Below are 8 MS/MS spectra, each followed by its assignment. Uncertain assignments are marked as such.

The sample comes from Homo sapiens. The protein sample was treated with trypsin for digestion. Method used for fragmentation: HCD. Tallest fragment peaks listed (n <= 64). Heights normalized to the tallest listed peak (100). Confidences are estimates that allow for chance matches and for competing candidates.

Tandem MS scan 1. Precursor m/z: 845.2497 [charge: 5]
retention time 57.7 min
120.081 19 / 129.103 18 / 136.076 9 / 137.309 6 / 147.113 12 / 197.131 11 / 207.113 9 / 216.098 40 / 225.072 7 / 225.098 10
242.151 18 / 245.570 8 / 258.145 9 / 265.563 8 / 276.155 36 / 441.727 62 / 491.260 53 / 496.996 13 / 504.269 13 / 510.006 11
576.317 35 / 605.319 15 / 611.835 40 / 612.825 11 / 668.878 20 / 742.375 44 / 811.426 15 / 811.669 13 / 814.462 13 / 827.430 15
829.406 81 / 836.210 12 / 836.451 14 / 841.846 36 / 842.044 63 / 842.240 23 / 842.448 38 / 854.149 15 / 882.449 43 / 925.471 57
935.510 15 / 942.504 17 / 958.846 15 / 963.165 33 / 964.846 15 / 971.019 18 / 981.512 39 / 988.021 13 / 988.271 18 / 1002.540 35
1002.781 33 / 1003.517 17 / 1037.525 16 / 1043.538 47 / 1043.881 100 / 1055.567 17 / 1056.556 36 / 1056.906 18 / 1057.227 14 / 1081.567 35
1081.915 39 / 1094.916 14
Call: SQEGRPVQVIGALIGKQEGRNIEVMNSFELLSHTVEEK - 90%
Elemental formula: C182H301N53O60S
Peak labels:
120.081 19 [immonium F] / 129.103 18 [y1-H2O] / 136.076 9 [?] / 137.309 6 [?] / 147.113 12 [y1] / 197.131 11 [int(PV)] / 207.113 9 [?] / 216.098 40 [b2] / 225.072 7 [?] / 225.098 10 [int(SH)]
242.151 18 [int(IGA)] / 245.570 8 [?] / 258.145 9 [y2-H2O] / 265.563 8 [?] / 276.155 36 [y2] / 441.727 62 [b8 2+] / 491.260 53 [b9 2+] / 496.996 13 [?] / 504.269 13 [y4] / 510.006 11 [?]
576.317 35 [b11 2+] / 605.319 15 [y5] / 611.835 40 [b12 2+] / 612.825 11 [?] / 668.878 20 [?] / 742.375 44 [y6] / 811.426 15 [?] / 811.669 13 [?] / 814.462 13 [?] / 827.430 15 [?]
829.406 81 [y7] / 836.210 12 [?] / 836.451 14 [?] / 841.846 36 [prec-NH3 5+] / 842.044 63 [prec-NH3 5+ isotope] / 842.240 23 [prec-NH3 5+ 2nd isotope] / 842.448 38 [?] / 854.149 15 [?] / 882.449 43 [b8] / 925.471 57 [y24 3+]
935.510 15 [b26 3+] / 942.504 17 [y8] / 958.846 15 [?] / 963.165 33 [y25 3+] / 964.846 15 [?] / 971.019 18 [?] / 981.512 39 [b9] / 988.021 13 [?] / 988.271 18 [?] / 1002.540 35 [?]
1002.781 33 [?] / 1003.517 17 [?] / 1037.525 16 [?] / 1043.538 47 [y28 3+] / 1043.881 100 [y28 3+ isotope] / 1055.567 17 [y9] / 1056.556 36 [b29 3+] / 1056.906 18 [?] / 1057.227 14 [?] / 1081.567 35 [?]
1081.915 39 [?] / 1094.916 14 [?]

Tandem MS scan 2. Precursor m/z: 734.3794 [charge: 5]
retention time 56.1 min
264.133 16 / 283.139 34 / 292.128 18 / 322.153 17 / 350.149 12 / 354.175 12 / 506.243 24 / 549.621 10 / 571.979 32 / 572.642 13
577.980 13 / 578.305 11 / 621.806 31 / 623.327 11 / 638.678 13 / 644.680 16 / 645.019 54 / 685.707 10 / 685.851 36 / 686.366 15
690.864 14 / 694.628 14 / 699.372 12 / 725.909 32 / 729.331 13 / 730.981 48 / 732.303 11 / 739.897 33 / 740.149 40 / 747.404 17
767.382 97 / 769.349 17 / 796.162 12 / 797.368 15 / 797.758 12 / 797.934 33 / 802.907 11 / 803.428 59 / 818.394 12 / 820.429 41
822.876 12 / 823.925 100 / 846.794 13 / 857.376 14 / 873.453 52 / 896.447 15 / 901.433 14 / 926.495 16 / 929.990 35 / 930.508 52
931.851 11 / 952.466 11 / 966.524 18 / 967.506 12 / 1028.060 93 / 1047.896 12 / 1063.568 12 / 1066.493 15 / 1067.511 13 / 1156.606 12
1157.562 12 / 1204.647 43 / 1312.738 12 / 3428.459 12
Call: QYAYWYQQKPGQAPVLVIYKDSERPSGIPER picked at isotope +1 - 85%; or something else - 15%
Elemental formula: C169H252N44O48
Peak labels:
264.133 16 [a2] / 283.139 34 [int(PGQ)] / 292.128 18 [b2] / 322.153 17 [int(YW-CO)] / 350.149 12 [int(YW)] / 354.175 12 [int(PGQA)] / 506.243 24 [?] / 549.621 10 [y14 3+] / 571.979 32 [?] / 572.642 13 [?]
577.980 13 [?] / 578.305 11 [?] / 621.806 31 [y11 2+] / 623.327 11 [?] / 638.678 13 [?] / 644.680 16 [?] / 645.019 54 [?] / 685.707 10 [y18 3+] / 685.851 36 [y12 2+] / 686.366 15 [?]
690.864 14 [?] / 694.628 14 [?] / 699.372 12 [?] / 725.909 32 [?] / 729.331 13 [?] / 730.981 48 [?] / 732.303 11 [?] / 739.897 33 [?] / 740.149 40 [?] / 747.404 17 [?]
767.382 97 [y13 2+] / 769.349 17 [?] / 796.162 12 [?] / 797.368 15 [?] / 797.758 12 [?] / 797.934 33 [?] / 802.907 11 [?] / 803.428 59 [y22 3+] / 818.394 12 [?] / 820.429 41 [?]
822.876 12 [?] / 823.925 100 [y14 2+] / 846.794 13 [?] / 857.376 14 [?] / 873.453 52 [y15 2+] / 896.447 15 [?] / 901.433 14 [?] / 926.495 16 [?] / 929.990 35 [y16 2+] / 930.508 52 [?]
931.851 11 [?] / 952.466 11 [b16-H2O 2+] / 966.524 18 [?] / 967.506 12 [?] / 1028.060 93 [y18 2+] / 1047.896 12 [y27 3+] / 1063.568 12 [y19 2+] / 1066.493 15 [?] / 1067.511 13 [?] / 1156.606 12 [?]
1157.562 12 [?] / 1204.647 43 [y22 2+] / 1312.738 12 [?] / 3428.459 12 [?]

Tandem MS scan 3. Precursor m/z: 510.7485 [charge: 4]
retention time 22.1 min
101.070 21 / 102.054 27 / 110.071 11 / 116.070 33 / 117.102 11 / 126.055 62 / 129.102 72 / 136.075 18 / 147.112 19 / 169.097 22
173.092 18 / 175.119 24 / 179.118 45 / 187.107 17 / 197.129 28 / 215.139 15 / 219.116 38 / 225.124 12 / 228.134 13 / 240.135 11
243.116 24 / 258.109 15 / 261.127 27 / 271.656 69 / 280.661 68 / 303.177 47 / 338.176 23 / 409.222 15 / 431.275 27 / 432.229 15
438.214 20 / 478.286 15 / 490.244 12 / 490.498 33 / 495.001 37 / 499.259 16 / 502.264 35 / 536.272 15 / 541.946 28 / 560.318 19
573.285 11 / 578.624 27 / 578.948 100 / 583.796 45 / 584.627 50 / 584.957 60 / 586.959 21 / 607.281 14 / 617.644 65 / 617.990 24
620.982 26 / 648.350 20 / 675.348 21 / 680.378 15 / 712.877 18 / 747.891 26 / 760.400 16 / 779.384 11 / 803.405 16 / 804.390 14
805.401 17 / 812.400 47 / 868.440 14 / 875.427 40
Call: (+42.01)-M(+15.99)VQEAEKYKAEDEKQR - 99%
Elemental formula: C85H138N24O32S
Peak labels:
101.070 21 [immonium Q] / 102.054 27 [immonium E] / 110.071 11 [?] / 116.070 33 [?] / 117.102 11 [?] / 126.055 62 [?] / 129.102 72 [?] / 136.075 18 [immonium Y] / 147.112 19 [?] / 169.097 22 [?]
173.092 18 [?] / 175.119 24 [y1] / 179.118 45 [?] / 187.107 17 [?] / 197.129 28 [?] / 215.139 15 [?] / 219.116 38 [?] / 225.124 12 [b2-CH4SO] / 228.134 13 [int(VQ)] / 240.135 11 [?]
243.116 24 [?] / 258.109 15 [int(QE)] / 261.127 27 [a2] / 271.656 69 [y4-H2O 2+] / 280.661 68 [y4 2+] / 303.177 47 [y2] / 338.176 23 [y5 2+] / 409.222 15 [?] / 431.275 27 [y3] / 432.229 15 [y10 3+]
438.214 20 [y7 2+] / 478.286 15 [?] / 490.244 12 [?] / 490.498 33 [?] / 495.001 37 [?] / 499.259 16 [?] / 502.264 35 [y8 2+] / 536.272 15 [?] / 541.946 28 [y13 3+] / 560.318 19 [y4]
573.285 11 [?] / 578.624 27 [?] / 578.948 100 [?] / 583.796 45 [y9 2+] / 584.627 50 [y14 3+] / 584.957 60 [y14 3+ isotope] / 586.959 21 [?] / 607.281 14 [?] / 617.644 65 [y15 3+] / 617.990 24 [?]
620.982 26 [?] / 648.350 20 [?] / 675.348 21 [y5] / 680.378 15 [?] / 712.877 18 [?] / 747.891 26 [y12 2+] / 760.400 16 [?] / 779.384 11 [?] / 803.405 16 [y13-H2O 2+] / 804.390 14 [y6]
805.401 17 [?] / 812.400 47 [y13 2+] / 868.440 14 [?] / 875.427 40 [y7]

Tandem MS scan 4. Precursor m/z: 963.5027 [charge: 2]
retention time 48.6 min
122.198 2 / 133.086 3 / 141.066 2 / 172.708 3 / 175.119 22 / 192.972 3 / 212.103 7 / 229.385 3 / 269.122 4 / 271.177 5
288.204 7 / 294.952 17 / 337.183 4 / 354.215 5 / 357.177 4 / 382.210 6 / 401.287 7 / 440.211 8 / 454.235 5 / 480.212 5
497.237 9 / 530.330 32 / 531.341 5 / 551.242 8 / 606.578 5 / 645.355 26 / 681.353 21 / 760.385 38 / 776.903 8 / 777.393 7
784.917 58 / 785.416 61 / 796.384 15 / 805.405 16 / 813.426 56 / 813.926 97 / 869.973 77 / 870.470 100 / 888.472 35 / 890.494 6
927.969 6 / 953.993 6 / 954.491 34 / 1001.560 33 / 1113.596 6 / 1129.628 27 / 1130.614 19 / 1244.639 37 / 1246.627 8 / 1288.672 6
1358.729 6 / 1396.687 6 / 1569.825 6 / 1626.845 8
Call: ADIGPNLDQLKDDEILR picked at isotope +1 - 75%; or ADIGPNLDQ(+0.98)LKDDEILR - 15%
The 1 Da shift has two readings: isotope or deamidation.
Peak labels for the leading candidate:
122.198 2 [?] / 133.086 3 [?] / 141.066 2 [?] / 172.708 3 [?] / 175.119 22 [y1] / 192.972 3 [?] / 212.103 7 [int(PN)] / 229.385 3 [?] / 269.122 4 [int(GPN)] / 271.177 5 [y2-NH3]
288.204 7 [y2] / 294.952 17 [?] / 337.183 4 [?] / 354.215 5 [?] / 357.177 4 [b4] / 382.210 6 [int(IGPN)] / 401.287 7 [y3] / 440.211 8 [int(PNLD)] / 454.235 5 [b5] / 480.212 5 [?]
497.237 9 [?] / 530.330 32 [y4] / 531.341 5 [?] / 551.242 8 [b6-NH3] / 606.578 5 [?] / 645.355 26 [y5] / 681.353 21 [b7] / 760.385 38 [y6] / 776.903 8 [?] / 777.393 7 [?]
784.917 58 [y13 2+] / 785.416 61 [y13 2+ isotope] / 796.384 15 [b8] / 805.405 16 [?] / 813.426 56 [y14 2+] / 813.926 97 [y14 2+ isotope] / 869.973 77 [y15 2+] / 870.470 100 [y7-H2O] / 888.472 35 [y7] / 890.494 6 [?]
927.969 6 [?] / 953.993 6 [prec-H2O 2+] / 954.491 34 [prec-NH3 2+] / 1001.560 33 [y8] / 1113.596 6 [?] / 1129.628 27 [y9] / 1130.614 19 [?] / 1244.639 37 [y10] / 1246.627 8 [?] / 1288.672 6 [?]
1358.729 6 [?] / 1396.687 6 [?] / 1569.825 6 [?] / 1626.845 8 [?]

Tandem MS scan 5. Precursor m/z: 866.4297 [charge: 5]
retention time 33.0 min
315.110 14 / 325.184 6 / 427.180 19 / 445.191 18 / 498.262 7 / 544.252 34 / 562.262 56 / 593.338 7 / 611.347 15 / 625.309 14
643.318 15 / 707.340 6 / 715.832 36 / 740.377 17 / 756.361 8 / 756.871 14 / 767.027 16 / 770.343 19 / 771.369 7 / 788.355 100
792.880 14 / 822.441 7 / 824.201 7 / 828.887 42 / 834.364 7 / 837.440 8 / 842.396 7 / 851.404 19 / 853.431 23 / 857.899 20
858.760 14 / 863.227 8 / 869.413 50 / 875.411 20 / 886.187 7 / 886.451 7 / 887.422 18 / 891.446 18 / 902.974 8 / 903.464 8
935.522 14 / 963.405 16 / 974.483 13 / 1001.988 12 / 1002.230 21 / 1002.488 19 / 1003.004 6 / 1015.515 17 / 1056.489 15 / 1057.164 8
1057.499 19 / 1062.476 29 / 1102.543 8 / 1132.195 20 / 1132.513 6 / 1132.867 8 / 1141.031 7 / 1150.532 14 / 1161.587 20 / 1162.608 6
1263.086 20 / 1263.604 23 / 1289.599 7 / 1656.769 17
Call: VPQPGNTKIPEPGC(+57.02)TKVPEPGC(+57.02)TKVPEPGC(+57.02)TKVPEPGC(+57.02)TK - 90%
Elemental formula: C185H303N51O60S4
Peak labels:
315.110 14 [int(PGC(+57.02))] / 325.184 6 [b3] / 427.180 19 [?] / 445.191 18 [?] / 498.262 7 [int(PGNTK)] / 544.252 34 [y5-H2O] / 562.262 56 [y5] / 593.338 7 [?] / 611.347 15 [int(PGNTKI)] / 625.309 14 [?]
643.318 15 [int(PGC(+57.02)TKV)] / 707.340 6 [?] / 715.832 36 [y13 2+] / 740.377 17 [?] / 756.361 8 [?] / 756.871 14 [?] / 767.027 16 [y21 3+] / 770.343 19 [y7-H2O] / 771.369 7 [?] / 788.355 100 [y7]
792.880 14 [?] / 822.441 7 [b8] / 824.201 7 [?] / 828.887 42 [y15 2+] / 834.364 7 [?] / 837.440 8 [?] / 842.396 7 [y23 3+] / 851.404 19 [?] / 853.431 23 [?] / 857.899 20 [?]
858.760 14 [?] / 863.227 8 [?] / 869.413 50 [y8-H2O] / 875.411 20 [y24 3+] / 886.187 7 [?] / 886.451 7 [?] / 887.422 18 [y8] / 891.446 18 [b25 3+] / 902.974 8 [?] / 903.464 8 [?]
935.522 14 [b9] / 963.405 16 [?] / 974.483 13 [?] / 1001.988 12 [?] / 1002.230 21 [?] / 1002.488 19 [?] / 1003.004 6 [?] / 1015.515 17 [y9] / 1056.489 15 [y29 3+] / 1057.164 8 [?]
1057.499 19 [?] / 1062.476 29 [?] / 1102.543 8 [?] / 1132.195 20 [?] / 1132.513 6 [?] / 1132.867 8 [?] / 1141.031 7 [y21-H2O 2+] / 1150.532 14 [?] / 1161.587 20 [?] / 1162.608 6 [?]
1263.086 20 [y23 2+] / 1263.604 23 [?] / 1289.599 7 [?] / 1656.769 17 [y15]

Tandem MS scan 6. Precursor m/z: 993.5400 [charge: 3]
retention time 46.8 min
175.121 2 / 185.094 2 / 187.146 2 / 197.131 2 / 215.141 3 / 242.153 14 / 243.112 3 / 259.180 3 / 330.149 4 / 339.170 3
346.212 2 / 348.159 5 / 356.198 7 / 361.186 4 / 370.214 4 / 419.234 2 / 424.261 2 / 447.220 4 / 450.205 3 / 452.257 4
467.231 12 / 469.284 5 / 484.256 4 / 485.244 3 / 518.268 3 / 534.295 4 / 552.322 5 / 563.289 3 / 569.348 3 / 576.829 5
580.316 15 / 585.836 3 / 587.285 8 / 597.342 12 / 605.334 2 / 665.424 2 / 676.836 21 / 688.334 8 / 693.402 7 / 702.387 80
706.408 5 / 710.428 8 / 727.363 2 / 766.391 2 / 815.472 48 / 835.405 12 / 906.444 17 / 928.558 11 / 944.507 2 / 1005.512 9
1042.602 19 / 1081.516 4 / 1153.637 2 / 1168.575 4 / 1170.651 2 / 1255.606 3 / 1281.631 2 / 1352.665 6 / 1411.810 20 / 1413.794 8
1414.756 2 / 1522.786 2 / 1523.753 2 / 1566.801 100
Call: (+42.01)-TVDGPSGKLWRDGRGALQNIIPASTGAAK - 90%
Elemental formula: C129H212N40O41
Peak labels:
175.121 2 [?] / 185.094 2 [?] / 187.146 2 [?] / 197.131 2 [?] / 215.141 3 [a2] / 242.153 14 [int(GAL)] / 243.112 3 [?] / 259.180 3 [?] / 330.149 4 [?] / 339.170 3 [?]
346.212 2 [y4] / 348.159 5 [?] / 356.198 7 [int(LQN)] / 361.186 4 [?] / 370.214 4 [int(PSGK)] / 419.234 2 [?] / 424.261 2 [?] / 447.220 4 [?] / 450.205 3 [?] / 452.257 4 [?]
467.231 12 [?] / 469.284 5 [int(LQNI)] / 484.256 4 [?] / 485.244 3 [int(PASTGA)] / 518.268 3 [?] / 534.295 4 [y6] / 552.322 5 [?] / 563.289 3 [?] / 569.348 3 [?] / 576.829 5 [y12-H2O 2+]
580.316 15 [?] / 585.836 3 [y12 2+] / 587.285 8 [?] / 597.342 12 [?] / 605.334 2 [y7] / 665.424 2 [?] / 676.836 21 [?] / 688.334 8 [?] / 693.402 7 [?] / 702.387 80 [y8]
706.408 5 [y15 2+] / 710.428 8 [?] / 727.363 2 [?] / 766.391 2 [?] / 815.472 48 [y9] / 835.405 12 [?] / 906.444 17 [?] / 928.558 11 [y10] / 944.507 2 [?] / 1005.512 9 [?]
1042.602 19 [y11] / 1081.516 4 [?] / 1153.637 2 [y12-NH3] / 1168.575 4 [?] / 1170.651 2 [?] / 1255.606 3 [?] / 1281.631 2 [?] / 1352.665 6 [?] / 1411.810 20 [y15] / 1413.794 8 [?]
1414.756 2 [?] / 1522.786 2 [?] / 1523.753 2 [?] / 1566.801 100 [?]

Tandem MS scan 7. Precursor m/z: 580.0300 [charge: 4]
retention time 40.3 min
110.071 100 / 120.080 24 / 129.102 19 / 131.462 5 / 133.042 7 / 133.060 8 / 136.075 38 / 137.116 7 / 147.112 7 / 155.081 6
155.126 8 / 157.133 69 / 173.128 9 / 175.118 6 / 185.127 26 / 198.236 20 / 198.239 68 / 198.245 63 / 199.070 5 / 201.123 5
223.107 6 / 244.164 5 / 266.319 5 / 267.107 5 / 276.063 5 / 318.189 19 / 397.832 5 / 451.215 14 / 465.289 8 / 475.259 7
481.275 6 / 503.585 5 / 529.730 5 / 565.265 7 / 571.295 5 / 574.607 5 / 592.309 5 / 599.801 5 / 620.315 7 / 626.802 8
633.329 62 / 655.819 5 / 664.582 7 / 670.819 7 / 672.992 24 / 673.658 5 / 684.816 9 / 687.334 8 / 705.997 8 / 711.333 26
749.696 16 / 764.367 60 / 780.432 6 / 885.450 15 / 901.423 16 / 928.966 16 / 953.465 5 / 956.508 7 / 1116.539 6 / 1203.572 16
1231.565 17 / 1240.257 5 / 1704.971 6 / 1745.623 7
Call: ALDC(+57.02)SSSIRQPSLHMSAAAASR picked at isotope +1 - 90%
Elemental formula: C93H158N32O33S2
Peak labels:
110.071 100 [immonium H] / 120.080 24 [?] / 129.102 19 [?] / 131.462 5 [?] / 133.042 7 [immonium C(cam)] / 133.060 8 [?] / 136.075 38 [?] / 137.116 7 [?] / 147.112 7 [?] / 155.081 6 [?]
155.126 8 [?] / 157.133 69 [a2] / 173.128 9 [int(SI-CO)] / 175.118 6 [y1] / 185.127 26 [b2] / 198.236 20 [?] / 198.239 68 [?] / 198.245 63 [?] / 199.070 5 [?] / 201.123 5 [int(SI)]
223.107 6 [?] / 244.164 5 [?] / 266.319 5 [?] / 267.107 5 [?] / 276.063 5 [int(DC(+57.02))] / 318.189 19 [?] / 397.832 5 [?] / 451.215 14 [y9 2+] / 465.289 8 [?] / 475.259 7 [y5]
481.275 6 [?] / 503.585 5 [?] / 529.730 5 [?] / 565.265 7 [?] / 571.295 5 [?] / 574.607 5 [?] / 592.309 5 [?] / 599.801 5 [y12 2+] / 620.315 7 [?] / 626.802 8 [?]
633.329 62 [y7] / 655.819 5 [?] / 664.582 7 [?] / 670.819 7 [?] / 672.992 24 [y19 3+] / 673.658 5 [?] / 684.816 9 [?] / 687.334 8 [?] / 705.997 8 [?] / 711.333 26 [y20 3+]
749.696 16 [?] / 764.367 60 [y8] / 780.432 6 [?] / 885.450 15 [y17 2+] / 901.423 16 [y9] / 928.966 16 [y18 2+] / 953.465 5 [?] / 956.508 7 [?] / 1116.539 6 [?] / 1203.572 16 [?]
1231.565 17 [?] / 1240.257 5 [?] / 1704.971 6 [?] / 1745.623 7 [?]

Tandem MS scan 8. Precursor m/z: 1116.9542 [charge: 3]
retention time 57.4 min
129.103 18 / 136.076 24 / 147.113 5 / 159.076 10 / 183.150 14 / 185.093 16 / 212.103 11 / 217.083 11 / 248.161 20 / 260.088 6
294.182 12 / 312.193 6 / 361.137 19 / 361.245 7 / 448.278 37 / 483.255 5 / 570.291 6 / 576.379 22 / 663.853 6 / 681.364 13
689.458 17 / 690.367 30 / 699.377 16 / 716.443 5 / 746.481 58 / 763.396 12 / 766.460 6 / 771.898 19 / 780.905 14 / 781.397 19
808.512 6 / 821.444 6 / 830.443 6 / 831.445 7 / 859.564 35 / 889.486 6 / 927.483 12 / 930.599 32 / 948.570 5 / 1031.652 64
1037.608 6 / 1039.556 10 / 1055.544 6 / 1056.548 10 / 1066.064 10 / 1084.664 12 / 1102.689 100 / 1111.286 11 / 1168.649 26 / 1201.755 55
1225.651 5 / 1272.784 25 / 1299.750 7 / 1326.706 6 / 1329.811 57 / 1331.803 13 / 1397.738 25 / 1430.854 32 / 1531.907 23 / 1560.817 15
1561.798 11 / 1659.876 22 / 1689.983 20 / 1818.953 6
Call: SGDTPITVRQLGTAYVSATTGAVATALGLKSLTK - 99%
Elemental formula: C146H250N40O49
Peak labels:
129.103 18 [y1-H2O] / 136.076 24 [immonium Y] / 147.113 5 [y1] / 159.076 10 [int(GT)] / 183.150 14 [?] / 185.093 16 [?] / 212.103 11 [?] / 217.083 11 [int(DT)] / 248.161 20 [y2] / 260.088 6 [b3]
294.182 12 [int(TPI-H2O)] / 312.193 6 [int(TPI)] / 361.137 19 [b4] / 361.245 7 [y3] / 448.278 37 [y4] / 483.255 5 [?] / 570.291 6 [?] / 576.379 22 [y5] / 663.853 6 [b13 2+] / 681.364 13 [?]
689.458 17 [y6] / 690.367 30 [b14-H2O 2+] / 699.377 16 [b14 2+] / 716.443 5 [?] / 746.481 58 [y7] / 763.396 12 [?] / 766.460 6 [y16 2+] / 771.898 19 [b15-H2O 2+] / 780.905 14 [b15 2+] / 781.397 19 [?]
808.512 6 [?] / 821.444 6 [b16-H2O 2+] / 830.443 6 [b16 2+] / 831.445 7 [?] / 859.564 35 [y8] / 889.486 6 [?] / 927.483 12 [b9] / 930.599 32 [y9] / 948.570 5 [?] / 1031.652 64 [y10]
1037.608 6 [?] / 1039.556 10 [?] / 1055.544 6 [b10] / 1056.548 10 [?] / 1066.064 10 [?] / 1084.664 12 [y11-H2O] / 1102.689 100 [y11] / 1111.286 11 [prec-NH3 3+] / 1168.649 26 [b11] / 1201.755 55 [y12]
1225.651 5 [b12] / 1272.784 25 [y13] / 1299.750 7 [?] / 1326.706 6 [b13] / 1329.811 57 [y14] / 1331.803 13 [?] / 1397.738 25 [b14] / 1430.854 32 [y15] / 1531.907 23 [y16] / 1560.817 15 [b15]
1561.798 11 [?] / 1659.876 22 [b16] / 1689.983 20 [y18] / 1818.953 6 [?]